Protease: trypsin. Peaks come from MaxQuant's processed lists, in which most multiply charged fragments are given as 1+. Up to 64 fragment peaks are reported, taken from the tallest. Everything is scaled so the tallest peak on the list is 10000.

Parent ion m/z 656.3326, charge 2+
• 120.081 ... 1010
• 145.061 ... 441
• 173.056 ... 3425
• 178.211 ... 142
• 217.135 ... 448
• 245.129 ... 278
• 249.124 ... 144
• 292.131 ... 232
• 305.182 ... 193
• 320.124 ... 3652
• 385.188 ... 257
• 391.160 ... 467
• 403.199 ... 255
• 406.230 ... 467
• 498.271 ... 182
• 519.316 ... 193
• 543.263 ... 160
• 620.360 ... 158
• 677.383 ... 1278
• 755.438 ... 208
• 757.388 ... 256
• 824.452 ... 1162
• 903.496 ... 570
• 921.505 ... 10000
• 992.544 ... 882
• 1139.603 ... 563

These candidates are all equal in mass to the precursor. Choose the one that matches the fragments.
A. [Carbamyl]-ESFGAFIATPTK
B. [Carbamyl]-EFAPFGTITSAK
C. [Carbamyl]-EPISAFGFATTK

B

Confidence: 90%
Labelled peaks:
- y3, 305.182
- y4, 406.230
- y5, 519.316
- y6, 620.360
- y7, 677.383
- y8, 824.452
- y9, 921.505
- y10, 992.544
- y11, 1139.603
- b1, 173.056
- b2, 320.124
- b3, 391.160
- y9-H2O, 903.496
- a1, 145.061
- a2, 292.131
- int. PF-CO, 217.135
- int. PF, 245.129
- int. PFGT, 403.199
- imm. F, 120.081